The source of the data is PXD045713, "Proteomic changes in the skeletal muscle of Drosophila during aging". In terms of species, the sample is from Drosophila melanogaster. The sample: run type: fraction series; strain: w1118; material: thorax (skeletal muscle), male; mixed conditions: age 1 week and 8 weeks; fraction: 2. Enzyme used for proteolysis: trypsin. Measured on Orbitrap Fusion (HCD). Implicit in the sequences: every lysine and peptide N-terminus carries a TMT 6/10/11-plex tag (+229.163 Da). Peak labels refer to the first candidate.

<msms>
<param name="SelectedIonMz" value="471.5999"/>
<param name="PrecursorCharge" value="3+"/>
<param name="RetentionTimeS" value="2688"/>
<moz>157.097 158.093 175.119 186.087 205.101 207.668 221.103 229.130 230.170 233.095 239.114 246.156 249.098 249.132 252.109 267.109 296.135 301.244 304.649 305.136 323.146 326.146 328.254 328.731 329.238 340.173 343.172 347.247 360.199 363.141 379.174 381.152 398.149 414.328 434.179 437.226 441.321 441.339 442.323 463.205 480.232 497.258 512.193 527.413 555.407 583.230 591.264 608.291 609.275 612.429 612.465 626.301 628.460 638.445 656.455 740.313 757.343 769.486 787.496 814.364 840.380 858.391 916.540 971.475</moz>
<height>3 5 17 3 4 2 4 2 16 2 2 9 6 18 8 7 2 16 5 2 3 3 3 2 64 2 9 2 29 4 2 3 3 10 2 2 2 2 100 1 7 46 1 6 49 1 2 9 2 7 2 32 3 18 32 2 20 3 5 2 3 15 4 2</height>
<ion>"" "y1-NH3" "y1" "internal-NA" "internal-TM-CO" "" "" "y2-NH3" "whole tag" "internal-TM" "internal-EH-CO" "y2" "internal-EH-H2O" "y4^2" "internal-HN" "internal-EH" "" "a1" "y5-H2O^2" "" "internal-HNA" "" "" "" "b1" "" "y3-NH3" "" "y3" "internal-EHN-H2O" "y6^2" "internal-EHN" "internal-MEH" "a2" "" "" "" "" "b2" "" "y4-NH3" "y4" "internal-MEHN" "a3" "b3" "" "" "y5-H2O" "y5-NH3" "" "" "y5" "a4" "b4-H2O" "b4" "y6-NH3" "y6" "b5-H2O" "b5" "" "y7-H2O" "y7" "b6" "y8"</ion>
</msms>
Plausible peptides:
- VIITMEHNAR | 0.99
Explained intensity: 93%
Residues the ladder does not order: none